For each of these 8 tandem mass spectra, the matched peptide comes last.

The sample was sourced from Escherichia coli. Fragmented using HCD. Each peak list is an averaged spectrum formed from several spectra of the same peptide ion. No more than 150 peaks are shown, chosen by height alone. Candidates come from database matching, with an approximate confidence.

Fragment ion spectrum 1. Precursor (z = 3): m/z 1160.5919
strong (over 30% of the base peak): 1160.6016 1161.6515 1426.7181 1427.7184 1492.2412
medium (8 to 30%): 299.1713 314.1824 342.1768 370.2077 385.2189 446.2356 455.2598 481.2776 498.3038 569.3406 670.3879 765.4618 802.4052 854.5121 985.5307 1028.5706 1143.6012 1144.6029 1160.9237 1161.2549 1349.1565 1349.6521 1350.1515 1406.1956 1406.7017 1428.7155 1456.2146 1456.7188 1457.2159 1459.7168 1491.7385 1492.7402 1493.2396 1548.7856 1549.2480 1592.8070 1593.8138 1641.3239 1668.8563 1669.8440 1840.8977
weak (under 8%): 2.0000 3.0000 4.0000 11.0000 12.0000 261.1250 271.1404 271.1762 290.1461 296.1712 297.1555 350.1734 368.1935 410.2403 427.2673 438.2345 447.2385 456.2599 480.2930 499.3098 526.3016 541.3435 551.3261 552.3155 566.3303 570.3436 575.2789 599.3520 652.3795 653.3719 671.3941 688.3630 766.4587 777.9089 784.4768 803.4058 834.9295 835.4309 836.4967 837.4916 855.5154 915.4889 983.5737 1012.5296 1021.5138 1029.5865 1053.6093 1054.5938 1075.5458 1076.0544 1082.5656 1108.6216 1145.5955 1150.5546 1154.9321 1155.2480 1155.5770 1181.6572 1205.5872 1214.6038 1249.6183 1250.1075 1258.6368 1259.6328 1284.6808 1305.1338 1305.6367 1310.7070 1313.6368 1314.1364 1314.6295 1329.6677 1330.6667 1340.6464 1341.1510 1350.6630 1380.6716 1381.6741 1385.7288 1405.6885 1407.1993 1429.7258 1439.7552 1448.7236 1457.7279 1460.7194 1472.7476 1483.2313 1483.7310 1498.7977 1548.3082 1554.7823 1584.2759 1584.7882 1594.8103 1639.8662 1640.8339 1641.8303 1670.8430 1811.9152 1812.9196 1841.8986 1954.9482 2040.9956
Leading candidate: AKNALATIAQAQEESLGDNKPADDLLNLEGVDR (very high)
Calculated monoisotopic mass: 3478.7540 Da | Stretches of unproven order: A1-K2, S15-L16, G17-D18, G30-V31, D32-R33
Peak labels: y2 290.1461, y4 446.2356, y5 575.2789, y6 688.3630, y7 802.4052, y8 915.4889, y9 1028.5706, y10 1143.6012, y11 1258.6368, y12 1329.6677, y13 1426.7181, y14++ 777.9089, y15 1668.8563, y15++ 834.9295, y17 1840.8977, y23++ 1249.6183, y24++ 1313.6368, y25++ 1349.1565, y26++ 1405.6885, y27++ 1456.2146, y28++ 1491.7385, y31++ 1640.8339, b3 314.1824, b4 385.2189, b5 498.3038, b6 569.3406, b7 670.3879, b9 854.5121, b11 1053.6093, b12 1181.6572, b13 1310.7070, b14 1439.7552, b16 1639.8662, b18 1811.9152, b21++ 1076.0544, y22-NH3++ 1205.5872, y24-NH3++ 1305.1338, y25-NH3++ 1340.6464, y28-NH3++ 1483.2313, b3-H2O 296.1712, b3-NH3 297.1555, b4-NH3 368.1935, b5-H2O 480.2930, b5-NH3 481.2776, b6-H2O 551.3261, b6-NH3 552.3155, b7-H2O 652.3795, b8-H2O 765.4618, b9-H2O 836.4967, b26-H2O++ 1330.6667, a6 541.3435, precursor+++ 1160.6016, internal AQA 271.1404, internal NAL 299.1713, internal NALA 370.2077, internal KNAL 427.2673, y4 isotope 447.2385, b5 isotope 499.3098, b6 isotope 570.3436, b7-H2O isotope 653.3719, b7 isotope 671.3941, b8-H2O isotope 766.4587, y7 isotope 803.4058, y15++ isotope 835.4309, b9-H2O isotope 837.4916, b9 isotope 855.5154, y9 isotope 1029.5865, y10 isotope 1144.6029, y10 2nd isotope 1145.5955, precursor+++ isotope 1160.9237, precursor+++ 2nd isotope 1161.2549, y23++ isotope 1250.1075, y11 isotope 1259.6328, y24-NH3++ isotope 1305.6367, y24++ isotope 1314.1364, y24++ 2nd isotope 1314.6295, y25-NH3++ isotope 1341.1510, y25++ isotope 1349.6521, y25++ 2nd isotope 1350.1515, y25++ 3rd isotope 1350.6630, y26++ isotope 1406.1956, y26++ 2nd isotope 1406.7017, y26++ 3rd isotope 1407.1993, y13 isotope 1427.7184, y13 2nd isotope 1428.7155, y13 3rd isotope 1429.7258, y27++ isotope 1456.7188, y27++ 2nd isotope 1457.2159, y27++ 3rd isotope 1457.7279, y28-NH3++ isotope 1483.7310, y28++ isotope 1492.2412, y28++ 2nd isotope 1492.7402, y28++ 3rd isotope 1493.2396, y31++ isotope 1641.3239, y31++ 2nd isotope 1641.8303, y15 isotope 1669.8440, y15 2nd isotope 1670.8430, b18 isotope 1812.9196, y17 isotope 1841.8986

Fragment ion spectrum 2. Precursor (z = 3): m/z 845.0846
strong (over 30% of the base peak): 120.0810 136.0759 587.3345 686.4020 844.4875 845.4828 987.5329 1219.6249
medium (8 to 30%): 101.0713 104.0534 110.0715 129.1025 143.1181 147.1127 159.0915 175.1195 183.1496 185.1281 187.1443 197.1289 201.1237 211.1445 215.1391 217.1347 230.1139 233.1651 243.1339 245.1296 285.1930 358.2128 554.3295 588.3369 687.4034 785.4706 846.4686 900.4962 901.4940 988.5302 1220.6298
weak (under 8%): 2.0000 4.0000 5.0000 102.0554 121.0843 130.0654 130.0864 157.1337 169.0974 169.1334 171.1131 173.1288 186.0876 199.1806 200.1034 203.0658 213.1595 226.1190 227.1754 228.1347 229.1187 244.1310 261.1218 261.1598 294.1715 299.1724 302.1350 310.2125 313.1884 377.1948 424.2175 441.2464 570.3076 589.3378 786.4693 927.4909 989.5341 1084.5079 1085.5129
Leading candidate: AAGIQINWDDFSDLSDVVPLMAR (very high)
Calculated monoisotopic mass: 2532.2319 Da | Stretches of unproven order: A1-G3, N7-D10, F11-L14, P19-L20, M21-A22
Peak labels: y1 175.1195, y3 377.1948, y5 587.3345, y5++ 294.1715, y6 686.4020, y7 785.4706, y8 900.4962, y9 987.5329, b3 200.1034, b4 313.1884, b5 441.2464, b6 554.3295, b10 1084.5079, y5-NH3 570.3076, b5-NH3 424.2175, a4 285.1930, internal GI-CO 143.1181, internal VP-CO 169.1334, internal GI 171.1131, internal LS-CO 173.1288, internal PL-CO 183.1496, internal VP 197.1289, internal LS 201.1237, internal SD 203.0658, internal PL 211.1445, internal LM-CO 217.1347, internal IN 228.1347, internal DL 229.1187, internal LM 245.1296, internal GIQ 299.1724, internal SDV 302.1350, internal VPL 310.2125, Q immonium 101.0713, M immonium 104.0534, F immonium 120.0810, W immonium 159.0915, F immonium isotope 121.0843, y5 isotope 588.3369, y5 2nd isotope 589.3378, y6 isotope 687.4034, y7 isotope 786.4693, y8 isotope 901.4940, y9 isotope 988.5302, y9 2nd isotope 989.5341, b10 isotope 1085.5129

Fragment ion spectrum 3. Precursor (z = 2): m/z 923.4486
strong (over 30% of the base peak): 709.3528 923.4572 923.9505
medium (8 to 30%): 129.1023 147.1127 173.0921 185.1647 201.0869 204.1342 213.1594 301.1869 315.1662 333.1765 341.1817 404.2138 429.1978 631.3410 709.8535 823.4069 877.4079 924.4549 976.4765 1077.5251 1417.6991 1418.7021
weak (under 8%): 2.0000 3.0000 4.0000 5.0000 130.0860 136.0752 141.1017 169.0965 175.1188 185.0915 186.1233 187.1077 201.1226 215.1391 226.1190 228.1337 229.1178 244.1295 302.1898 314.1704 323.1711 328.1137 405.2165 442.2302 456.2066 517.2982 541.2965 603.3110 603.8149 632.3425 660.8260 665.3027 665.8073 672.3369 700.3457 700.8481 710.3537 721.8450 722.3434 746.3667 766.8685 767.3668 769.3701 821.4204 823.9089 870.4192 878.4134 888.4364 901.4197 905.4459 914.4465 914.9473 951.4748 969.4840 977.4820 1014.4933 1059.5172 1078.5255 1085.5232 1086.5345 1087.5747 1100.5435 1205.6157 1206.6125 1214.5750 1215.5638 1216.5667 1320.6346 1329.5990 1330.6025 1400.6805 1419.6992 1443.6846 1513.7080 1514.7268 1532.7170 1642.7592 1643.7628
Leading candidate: AELDPDKTVMDNLAEGK (very high)
Calculated monoisotopic mass: 1844.8826 Da | Stretches of unproven order: A1-E2
Peak labels: y1 147.1127, y2 204.1342, y3 333.1765, y4 404.2138, y5 517.2982, y6 631.3410, y7 746.3667, y8 877.4079, y9 976.4765, y10 1077.5251, y11 1205.6157, y11++ 603.3110, y12 1320.6346, y12++ 660.8260, y13 1417.6991, y13++ 709.3528, y14 1532.7170, y14++ 766.8685, y15++ 823.4069, b2 201.0869, b3 314.1704, b4 429.1978, b7 769.3701, b8 870.4192, b9 969.4840, b11 1215.5638, b12 1329.5990, b12++ 665.3027, b13++ 721.8450, b14 1513.7080, b15 1642.7592, y1-H2O 129.1023, y1-NH3 130.0860, y2-H2O 186.1233, y2-NH3 187.1077, y3-H2O 315.1662, y10-H2O 1059.5172, y13-NH3 1400.6805, y13-H2O++ 700.3457, y14-H2O 1514.7268, b9-H2O 951.4748, a2 173.0921, precursor-H2O++ 914.4465, precursor++ 923.4572, internal TV 201.1226, internal NL 228.1337, internal LD 229.1178, internal DK 244.1295, internal DPD 328.1137, internal PDK 341.1817, internal PDKT 442.2302, internal DPDK 456.2066, internal PDKTV 541.2965, internal PDKTVM 672.3369, y4 isotope 405.2165, y11++ isotope 603.8149, y6 isotope 632.3425, b12++ isotope 665.8073, y13-H2O++ isotope 700.8481, y13++ isotope 709.8535, y13++ 2nd isotope 710.3537, b13++ isotope 722.3434, y14++ isotope 767.3668, y15++ isotope 823.9089, y8 isotope 878.4134, precursor-H2O++ isotope 914.9473, precursor++ isotope 923.9505, precursor++ 2nd isotope 924.4549, y9 isotope 977.4820, y10 isotope 1078.5255, y11 isotope 1206.6125, b11 isotope 1216.5667, b12 isotope 1330.6025, y13 isotope 1418.7021, y13 2nd isotope 1419.6992, b15 isotope 1643.7628

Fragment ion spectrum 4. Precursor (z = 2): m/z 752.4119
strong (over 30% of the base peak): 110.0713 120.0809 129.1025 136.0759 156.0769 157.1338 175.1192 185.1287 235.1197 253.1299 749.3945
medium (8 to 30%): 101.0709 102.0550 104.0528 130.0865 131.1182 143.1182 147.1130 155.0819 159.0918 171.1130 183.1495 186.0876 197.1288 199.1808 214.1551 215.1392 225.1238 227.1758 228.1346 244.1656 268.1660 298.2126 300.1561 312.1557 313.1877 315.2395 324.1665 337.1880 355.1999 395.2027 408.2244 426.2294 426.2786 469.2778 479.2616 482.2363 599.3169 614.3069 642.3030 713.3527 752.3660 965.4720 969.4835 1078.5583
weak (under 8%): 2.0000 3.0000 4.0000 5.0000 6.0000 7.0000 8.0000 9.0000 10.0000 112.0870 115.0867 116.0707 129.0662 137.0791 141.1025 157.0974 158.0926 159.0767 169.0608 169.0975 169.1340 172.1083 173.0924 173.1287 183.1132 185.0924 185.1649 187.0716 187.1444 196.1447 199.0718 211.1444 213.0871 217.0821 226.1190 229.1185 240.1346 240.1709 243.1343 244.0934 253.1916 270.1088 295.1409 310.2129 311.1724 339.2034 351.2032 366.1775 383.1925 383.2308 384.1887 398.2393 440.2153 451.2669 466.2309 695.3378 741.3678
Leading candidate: ALLQISEPGLSAAPH (very high)
Calculated monoisotopic mass: 1502.8093 Da | Stretches of unproven order: A1-L2, S6-E7, P8-L10
Peak labels: y1 156.0769, y2 253.1299, y3 324.1665, y4 395.2027, y5 482.2363, y8 749.3945, y10 965.4720, y11 1078.5583, b2 185.1287, b3 298.2126, y2-H2O 235.1197, a2 157.1338, internal AAP 240.1346, internal PGL 268.1660, internal PGLS 355.1999, internal PGLSA 426.2294, Q immonium 101.0709, E immonium 102.0550, H immonium 110.0713

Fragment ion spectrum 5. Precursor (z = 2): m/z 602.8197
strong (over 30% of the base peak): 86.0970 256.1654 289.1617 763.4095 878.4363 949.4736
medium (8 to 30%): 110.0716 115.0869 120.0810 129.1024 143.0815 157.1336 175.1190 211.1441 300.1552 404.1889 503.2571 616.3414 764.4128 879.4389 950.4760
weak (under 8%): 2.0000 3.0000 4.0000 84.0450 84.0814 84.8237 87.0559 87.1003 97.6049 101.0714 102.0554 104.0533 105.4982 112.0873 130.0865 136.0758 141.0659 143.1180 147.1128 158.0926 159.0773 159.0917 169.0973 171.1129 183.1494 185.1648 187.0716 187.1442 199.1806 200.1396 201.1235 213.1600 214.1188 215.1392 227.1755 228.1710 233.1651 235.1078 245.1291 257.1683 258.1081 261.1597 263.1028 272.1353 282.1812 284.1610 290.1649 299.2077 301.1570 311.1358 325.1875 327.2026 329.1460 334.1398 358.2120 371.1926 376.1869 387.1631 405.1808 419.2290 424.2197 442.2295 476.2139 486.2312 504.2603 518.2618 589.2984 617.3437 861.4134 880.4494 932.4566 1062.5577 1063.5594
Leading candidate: AALADFIVDNR (very high)
Calculated monoisotopic mass: 1203.6248 Da | Stretches of unproven order: none
Peak labels: y1 175.1190, y2 289.1617, y3 404.1889, y4 503.2571, y5 616.3414, y6 763.4095, y7 878.4363, y8 949.4736, y9 1062.5577, b2 143.0815, b3 256.1654, b4 327.2026, b5 442.2295, b6 589.2984, y1-NH3 158.0926, y2-NH3 272.1353, y3-NH3 387.1631, y4-NH3 486.2312, y7-NH3 861.4134, b5-H2O 424.2197, a2 115.0869, a3 228.1710, a4 299.2077, internal AD-CO 159.0773, internal IV-CO 185.1648, internal AD 187.0716, internal IV 213.1600, internal FI-CO 233.1651, internal DF-CO 235.1078, internal FI 261.1597, internal DF 263.1028, internal LAD 300.1552, internal VDN 329.1460, internal ADF 334.1398, internal ALAD 371.1926, internal DFI 376.1869, L/I immonium 86.0970, N immonium 87.0559, R-NH3 immonium 112.0873, F immonium 120.0810, L/I immonium isotope 87.1003, b3 isotope 257.1683, y2 isotope 290.1649, internal LAD isotope 301.1570, y4 isotope 504.2603, y5 isotope 617.3437, y6 isotope 764.4128, y7 isotope 879.4389, y7 2nd isotope 880.4494, y8 isotope 950.4760, y9 isotope 1063.5594

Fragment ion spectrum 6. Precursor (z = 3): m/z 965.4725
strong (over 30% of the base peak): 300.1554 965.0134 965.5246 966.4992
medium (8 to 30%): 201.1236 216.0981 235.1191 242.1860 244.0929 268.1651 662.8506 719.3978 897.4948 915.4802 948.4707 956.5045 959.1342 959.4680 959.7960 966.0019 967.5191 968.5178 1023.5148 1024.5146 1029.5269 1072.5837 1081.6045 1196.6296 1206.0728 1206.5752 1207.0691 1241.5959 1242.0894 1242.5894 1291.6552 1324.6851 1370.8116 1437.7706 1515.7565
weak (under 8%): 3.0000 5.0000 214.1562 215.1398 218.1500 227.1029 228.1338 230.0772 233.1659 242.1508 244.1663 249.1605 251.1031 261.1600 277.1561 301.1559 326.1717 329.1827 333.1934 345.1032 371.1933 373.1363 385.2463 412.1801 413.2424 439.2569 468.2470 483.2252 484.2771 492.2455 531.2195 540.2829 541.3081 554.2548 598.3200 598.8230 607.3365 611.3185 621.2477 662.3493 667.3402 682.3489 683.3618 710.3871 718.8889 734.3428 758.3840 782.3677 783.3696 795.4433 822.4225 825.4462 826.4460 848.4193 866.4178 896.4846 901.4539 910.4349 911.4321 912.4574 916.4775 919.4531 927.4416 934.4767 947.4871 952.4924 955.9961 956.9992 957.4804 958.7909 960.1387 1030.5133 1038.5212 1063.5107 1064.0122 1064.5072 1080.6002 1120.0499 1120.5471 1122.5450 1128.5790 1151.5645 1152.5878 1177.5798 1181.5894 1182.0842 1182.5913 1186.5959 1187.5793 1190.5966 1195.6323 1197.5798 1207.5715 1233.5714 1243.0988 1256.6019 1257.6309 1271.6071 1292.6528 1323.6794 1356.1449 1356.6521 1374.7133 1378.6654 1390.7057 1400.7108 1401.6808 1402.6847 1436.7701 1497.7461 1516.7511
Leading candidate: ALDIAGDIC(cam)IYTNHFHTIEELSYKA (high)
Calculated monoisotopic mass: 2893.3956 Da | Stretches of unproven order: A1-D3, C9-F15, H16-T17, I18-E19, E20-L21, K24-A25
Peak labels: y2 218.1500, y4 468.2470, y6 710.3871, y8 952.4924, y10 1190.5966, y17++ 1063.5107, y18++ 1120.0499, y19++ 1177.5798, y20++ 1206.0728, y21++ 1241.5959, b3 300.1554, b4 413.2424, b5 484.2771, b6 541.3081, b22++ 1257.6309, y2-NH3 201.1236, y8-H2O 934.4767, y20-NH3++ 1197.5798, b10-H2O 1024.5146, b11-H2O 1187.5793, a4 385.2463, internal IAG 242.1508, internal AGD 244.0929, internal IYTN 492.2455, b3 isotope 301.1559, y17++ isotope 1064.0122, y17++ 2nd isotope 1064.5072, y18++ isotope 1120.5471, y20++ isotope 1206.5752, y20++ 2nd isotope 1207.0691, y20++ 3rd isotope 1207.5715, y21++ isotope 1242.0894, y21++ 2nd isotope 1242.5894, y21++ 3rd isotope 1243.0988

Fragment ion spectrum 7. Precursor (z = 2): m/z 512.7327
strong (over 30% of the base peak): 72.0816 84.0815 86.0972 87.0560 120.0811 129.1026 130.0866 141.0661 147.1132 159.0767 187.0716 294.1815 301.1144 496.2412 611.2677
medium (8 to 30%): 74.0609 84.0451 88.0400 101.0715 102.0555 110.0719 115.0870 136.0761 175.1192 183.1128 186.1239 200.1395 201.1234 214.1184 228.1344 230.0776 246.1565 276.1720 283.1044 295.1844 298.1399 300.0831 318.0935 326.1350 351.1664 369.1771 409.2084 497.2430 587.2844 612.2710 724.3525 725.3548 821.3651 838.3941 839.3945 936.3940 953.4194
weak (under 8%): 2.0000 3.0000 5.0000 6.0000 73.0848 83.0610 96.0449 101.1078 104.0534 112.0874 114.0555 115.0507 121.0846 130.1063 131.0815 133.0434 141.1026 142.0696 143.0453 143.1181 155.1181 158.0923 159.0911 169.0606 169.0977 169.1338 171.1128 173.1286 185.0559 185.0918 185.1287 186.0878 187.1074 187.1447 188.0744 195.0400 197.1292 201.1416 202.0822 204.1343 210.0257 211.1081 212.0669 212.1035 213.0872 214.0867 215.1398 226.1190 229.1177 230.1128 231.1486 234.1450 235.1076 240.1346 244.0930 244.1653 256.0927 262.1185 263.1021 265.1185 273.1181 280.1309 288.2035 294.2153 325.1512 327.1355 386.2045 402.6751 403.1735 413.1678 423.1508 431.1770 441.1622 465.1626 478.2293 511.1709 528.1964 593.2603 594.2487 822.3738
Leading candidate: ADNLDSDFK (very high)
Calculated monoisotopic mass: 1023.4509 Da | Stretches of unproven order: none
Peak labels: y1 147.1132, y2 294.1815, y3 409.2084, y4 496.2412, y5 611.2677, y6 724.3525, y7 838.3941, y8 953.4194, b2 187.0716, b3 301.1144, y1-H2O 129.1026, y1-NH3 130.0866, y2-H2O 276.1720, y4-H2O 478.2293, y5-H2O 593.2603, y7-NH3 821.3651, y8-NH3 936.3940, b2-H2O 169.0606, b3-H2O 283.1044, a2 159.0767, a3 273.1181, internal NL-CO 200.1395, internal LD-CO 201.1234, internal DN-CO 202.0822, internal NL 228.1344, internal LD 229.1177, internal DN 230.0776, internal DF-CO 235.1076, internal DF 263.1021, internal DSD-H2O 300.0831, internal DSD 318.0935, internal LDSD 431.1770, internal DSDF 465.1626, K-NH3 immonium 84.0815, L/I immonium 86.0972, N immonium 87.0560, D immonium 88.0400, K immonium 101.1078, F immonium 120.0811, F immonium isotope 121.0846, y1-H2O isotope 130.1063, b2 isotope 188.0744, internal NL-CO isotope 201.1416, y2 isotope 295.1844, y4 isotope 497.2430, y5 isotope 612.2710, y6 isotope 725.3548, y7-NH3 isotope 822.3738, y7 isotope 839.3945

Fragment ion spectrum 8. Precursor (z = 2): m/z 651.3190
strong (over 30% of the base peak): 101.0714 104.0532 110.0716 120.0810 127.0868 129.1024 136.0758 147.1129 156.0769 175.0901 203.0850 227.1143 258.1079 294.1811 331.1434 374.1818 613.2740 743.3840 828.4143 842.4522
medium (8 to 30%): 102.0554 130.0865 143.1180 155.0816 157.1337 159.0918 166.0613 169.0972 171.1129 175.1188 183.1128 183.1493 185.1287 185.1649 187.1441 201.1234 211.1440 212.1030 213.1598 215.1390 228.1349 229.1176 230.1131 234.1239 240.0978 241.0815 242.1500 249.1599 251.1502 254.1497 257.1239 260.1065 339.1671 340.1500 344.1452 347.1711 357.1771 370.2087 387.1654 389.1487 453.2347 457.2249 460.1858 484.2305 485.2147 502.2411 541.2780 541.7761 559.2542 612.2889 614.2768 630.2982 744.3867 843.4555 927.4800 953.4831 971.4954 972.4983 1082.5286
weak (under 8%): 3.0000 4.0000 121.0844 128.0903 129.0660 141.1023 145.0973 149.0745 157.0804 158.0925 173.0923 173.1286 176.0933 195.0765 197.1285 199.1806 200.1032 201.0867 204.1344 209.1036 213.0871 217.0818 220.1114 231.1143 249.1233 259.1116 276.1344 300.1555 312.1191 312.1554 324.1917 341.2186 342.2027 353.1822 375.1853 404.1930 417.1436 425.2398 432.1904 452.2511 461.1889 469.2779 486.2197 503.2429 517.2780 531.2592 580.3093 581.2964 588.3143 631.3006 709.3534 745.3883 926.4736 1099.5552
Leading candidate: AMQEVLQQFAH (very high)
Calculated monoisotopic mass: 1300.6234 Da | Stretches of unproven order: A1-M2
Peak labels: y1 156.0769, y2 227.1143, y3 374.1818, y4 502.2411, y5 630.2982, y6 743.3840, y7 842.4522, y8 971.4954, y9 1099.5552, b2 203.0850, b3 331.1434, b4 460.1858, b5 559.2542, y2-H2O 209.1036, y4-H2O 484.2305, y4-NH3 485.2147, y5-NH3 613.2740, y8-H2O 953.4831, y9-NH3 1082.5286, y9-H2O++ 541.2780, a2 175.0901, a4 432.1904, a5 531.2592, internal VL-CO 185.1649, internal EV-CO 201.1234, internal VL 213.1598, internal EV 229.1176, internal QE-CO 230.1131, internal QE-H2O 240.0978, internal LQ 242.1500, internal QQ 257.1239, internal QE 258.1079, internal MQ 260.1065, internal QF 276.1344, internal EVL-H2O 324.1917, internal QEV-H2O 339.1671, internal VLQ 341.2186, internal EVL 342.2027, internal QFA 347.1711, internal QEV 357.1771, internal LQQ 370.2087, internal MQE 389.1487, internal QQF 404.1930, internal VLQQ 469.2779, internal LQQF 517.2780, Q immonium 101.0714, E immonium 102.0554, M immonium 104.0532, H immonium 110.0716, F immonium 120.0810, F immonium isotope 121.0844, y1 isotope 157.0804, a2 isotope 176.0933, internal QE-CO isotope 231.1143, internal QE isotope 259.1116, y3 isotope 375.1853, b4 isotope 461.1889, y4-NH3 isotope 486.2197, y4 isotope 503.2429, y9-H2O++ isotope 541.7761, y5-NH3 isotope 614.2768, y5 isotope 631.3006, y6 isotope 744.3867, y6 2nd isotope 745.3883, y7 isotope 843.4555, y8 isotope 972.4983